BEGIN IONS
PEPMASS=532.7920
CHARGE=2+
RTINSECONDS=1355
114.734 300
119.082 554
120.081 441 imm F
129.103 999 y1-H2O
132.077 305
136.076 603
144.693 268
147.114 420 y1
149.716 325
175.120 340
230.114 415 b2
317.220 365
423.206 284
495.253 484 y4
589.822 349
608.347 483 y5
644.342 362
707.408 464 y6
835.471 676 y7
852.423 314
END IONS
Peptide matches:
1. TQQVLNSFK (prob. 0.99)
PTMs: none
Backbone bonds with an ion: 5 of 8
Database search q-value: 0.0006
Measured neutral mass: 1063.569 Da
Order not shown by the fragments: T1-Q2, N6-F8

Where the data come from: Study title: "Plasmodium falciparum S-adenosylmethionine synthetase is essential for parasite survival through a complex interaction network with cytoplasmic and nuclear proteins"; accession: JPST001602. The sample: organism: Plasmodium falciparum; strain: NF54; extract: streptavidin pull-down of biotinylated proteins; method: nanoLC-MS/MS Orbitrap Exploris 480 DDA positive mode. The protein sample was treated with trypsin for digestion. Fragmentation was carried out by HCD.